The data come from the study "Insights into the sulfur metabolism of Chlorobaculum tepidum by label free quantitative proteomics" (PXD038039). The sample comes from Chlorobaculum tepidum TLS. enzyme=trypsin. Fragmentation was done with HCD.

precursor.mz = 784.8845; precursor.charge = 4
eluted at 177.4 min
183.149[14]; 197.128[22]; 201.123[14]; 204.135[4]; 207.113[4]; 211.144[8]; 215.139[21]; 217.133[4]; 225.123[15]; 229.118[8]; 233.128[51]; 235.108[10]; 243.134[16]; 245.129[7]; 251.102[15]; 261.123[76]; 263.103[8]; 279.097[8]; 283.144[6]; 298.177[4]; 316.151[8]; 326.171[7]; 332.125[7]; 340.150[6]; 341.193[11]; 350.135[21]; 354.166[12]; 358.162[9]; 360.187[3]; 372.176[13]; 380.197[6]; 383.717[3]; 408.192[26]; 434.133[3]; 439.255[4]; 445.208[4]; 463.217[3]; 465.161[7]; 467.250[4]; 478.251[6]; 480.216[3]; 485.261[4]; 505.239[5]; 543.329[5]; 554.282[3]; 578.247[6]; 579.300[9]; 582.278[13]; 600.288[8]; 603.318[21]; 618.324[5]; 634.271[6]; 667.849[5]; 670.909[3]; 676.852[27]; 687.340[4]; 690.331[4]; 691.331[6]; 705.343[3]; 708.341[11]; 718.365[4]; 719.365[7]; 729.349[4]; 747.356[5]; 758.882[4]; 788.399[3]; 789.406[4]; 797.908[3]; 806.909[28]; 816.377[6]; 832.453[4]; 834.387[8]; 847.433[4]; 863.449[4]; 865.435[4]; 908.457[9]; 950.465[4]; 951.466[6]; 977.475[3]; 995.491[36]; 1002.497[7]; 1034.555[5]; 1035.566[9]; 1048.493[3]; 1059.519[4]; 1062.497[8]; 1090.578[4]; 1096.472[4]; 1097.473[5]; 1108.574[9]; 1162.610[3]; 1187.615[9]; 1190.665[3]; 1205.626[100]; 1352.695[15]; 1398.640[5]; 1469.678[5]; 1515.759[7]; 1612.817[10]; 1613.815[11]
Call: EIEIDFSLDYADIPYFPISTVETHHGK (confidence 99%)
Molecular formula: C145H210N32O46
Cleavages seen: 20 of 26
Organism: Chlorobaculum tepidum
Residues the ladder does not order: E1-I2, L8-D9, Y10-D12, T20-V21, G26-K27
Assignments:
204.135: y2 +GK
341.193: y3 +H
478.251: y4 +H
579.300: y5 +T
708.341: y6 +E
908.457: y8 +TV
995.491: y9 +S
1108.574: y10 +I
1205.626: y11 +P
603.318: y11++
1352.695: y12 +F
676.852: y12++
1515.759: y13 +Y
1612.817: y14 +P
806.909: y14++
863.449: y15++ +I
243.134: b2 +EI
372.176: b3 +E
485.261: b4 +I
600.288: b5 +D
747.356: b6 +F
834.387: b7 +S
1062.497: b9 +LD
690.331: y6-H2O
789.406: y7-H2O
977.475: y9-H2O
1187.615: y11-H2O
667.849: y12-H2O++
797.908: y14-H2O++
225.123: b2-H2O
354.166: b3-H2O
467.250: b4-H2O
582.278: b5-H2O
729.349: b6-H2O
816.377: b7-H2O
215.139: a2
719.365: a6
183.149: internal-IP-CO
201.123: internal-SL
207.113: internal-FS-CO
211.144: internal-IP
217.133: internal-FP-CO
229.118: internal-ID
233.128: internal-PY-CO
235.108: internal-FS
245.129: internal-FP
251.102: internal-DY-CO
261.123: internal-PY
263.103: internal-DF
279.097: internal-DY
298.177: internal-PIS
316.151: internal-SLD
326.171: internal-DIP
332.125: internal-DFS-H2O
340.150: internal-EID-H2O
350.135: internal-DFS
358.162: internal-EID
408.192: internal-PYF
463.217: internal-IDFS
465.161: internal-DYAD
1613.815: y14 iso1
Probable second peptide in the scan: HAPNAQVLLSGVLVYDEPWLK, 3+, precursor 783.76. Ions: y4 543.329, b7 718.365, y7 950.465, y9 1162.610